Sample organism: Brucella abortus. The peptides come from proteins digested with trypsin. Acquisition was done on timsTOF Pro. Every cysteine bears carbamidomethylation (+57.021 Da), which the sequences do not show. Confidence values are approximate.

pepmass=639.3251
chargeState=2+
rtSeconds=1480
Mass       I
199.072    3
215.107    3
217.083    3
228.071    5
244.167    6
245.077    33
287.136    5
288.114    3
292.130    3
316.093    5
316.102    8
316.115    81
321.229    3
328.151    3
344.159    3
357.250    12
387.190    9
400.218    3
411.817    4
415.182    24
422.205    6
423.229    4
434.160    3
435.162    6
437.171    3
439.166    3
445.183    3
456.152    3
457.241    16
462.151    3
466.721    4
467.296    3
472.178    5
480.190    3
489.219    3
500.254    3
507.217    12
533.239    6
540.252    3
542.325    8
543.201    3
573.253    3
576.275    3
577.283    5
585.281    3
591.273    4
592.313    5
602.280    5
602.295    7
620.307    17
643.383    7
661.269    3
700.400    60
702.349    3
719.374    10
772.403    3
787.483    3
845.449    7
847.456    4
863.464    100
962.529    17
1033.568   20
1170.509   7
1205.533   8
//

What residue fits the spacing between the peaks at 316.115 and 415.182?
Gap: 99.067 | Match: valine (V) | Residue mass: 99.068

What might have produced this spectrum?
DEAVYGTGQLPK
How sure: 0.99

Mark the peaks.
  244.167 y2
  357.250 y3
  542.325 y5
  643.383 y6
  700.400 y7
  863.464 y8
  962.529 y9
  1033.568 y10
  245.077 b2
  316.115 b3
  415.182 b4
  467.296 y4-H2O
  845.449 y8-H2O
  423.229 y8-H2O++
  217.083 a2
  288.114 a3
  387.190 a4
  287.136 internal TGQ
  344.159 internal GTGQ
  400.218 internal TGQL

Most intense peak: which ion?
The signal at m/z 863.464 is annotated y8: the last 8 residues (YGTGQLPK), charge 1+.